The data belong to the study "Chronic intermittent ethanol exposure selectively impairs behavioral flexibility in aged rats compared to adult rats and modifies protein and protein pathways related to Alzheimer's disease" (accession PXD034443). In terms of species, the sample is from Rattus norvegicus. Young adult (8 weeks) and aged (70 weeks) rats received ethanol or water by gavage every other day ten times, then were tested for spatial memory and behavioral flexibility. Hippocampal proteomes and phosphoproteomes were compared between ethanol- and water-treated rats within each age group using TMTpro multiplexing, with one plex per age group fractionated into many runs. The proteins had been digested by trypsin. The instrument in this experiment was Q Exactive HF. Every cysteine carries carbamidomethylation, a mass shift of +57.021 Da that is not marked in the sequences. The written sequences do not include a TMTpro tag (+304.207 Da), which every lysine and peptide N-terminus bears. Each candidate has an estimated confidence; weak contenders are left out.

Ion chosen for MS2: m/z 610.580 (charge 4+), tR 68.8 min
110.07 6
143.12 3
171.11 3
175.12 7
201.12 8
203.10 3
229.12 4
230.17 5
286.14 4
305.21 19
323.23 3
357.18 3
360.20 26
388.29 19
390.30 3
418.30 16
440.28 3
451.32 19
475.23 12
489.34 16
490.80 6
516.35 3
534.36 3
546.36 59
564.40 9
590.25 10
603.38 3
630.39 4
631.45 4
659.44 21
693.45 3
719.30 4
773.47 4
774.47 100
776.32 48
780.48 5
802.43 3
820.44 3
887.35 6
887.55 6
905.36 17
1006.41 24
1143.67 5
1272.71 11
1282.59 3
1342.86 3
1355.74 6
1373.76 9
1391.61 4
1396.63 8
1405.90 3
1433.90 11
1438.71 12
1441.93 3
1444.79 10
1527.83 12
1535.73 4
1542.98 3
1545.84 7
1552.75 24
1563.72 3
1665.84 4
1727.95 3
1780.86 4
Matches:
1. LAGLDINKTEGEDDGQR (secure)
Modifications: only the fixed ones | Share of listed intensity explained: 73% | Backbone bonds with an ion: 15 of 16 | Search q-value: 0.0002 | From protein: cAMP-dependent protein kinase inhibitor alpha (Pkia, P63249) | Species: Rattus norvegicus | Order not fixed by the main ion series: G15-Q16
Fragment assignments:
774.47: b5
546.36: b3
776.32: y7
360.20: y3
1552.75: y11
1006.41: y9
659.44: b4
305.21: tag ion
905.36: y8
489.34: b2
418.30: b1
475.23: y4
1438.71: y10
1433.90: b8
590.25: y5
201.12: int. LD-28
175.12: y1
887.55: b6
887.35: y8-18
286.14: int. GLD
631.45: a4
1780.86: y13
1535.73: y11-17
1665.84: y12
229.12: int. LD
719.30: y6
390.30: a1
171.11: int. GL
357.18: int. AGLD
1405.90: a8
143.12: int. GL-28
534.36: int. KT
516.35: int. KT-18
Probably mixed in: QKDYETATLSEIK (4+), giving y1 451.32, y2 564.40, y3 693.45, y4 780.48, b4 1143.67, b5 1272.71, b6 1373.76, b7 1444.79, b8 1545.84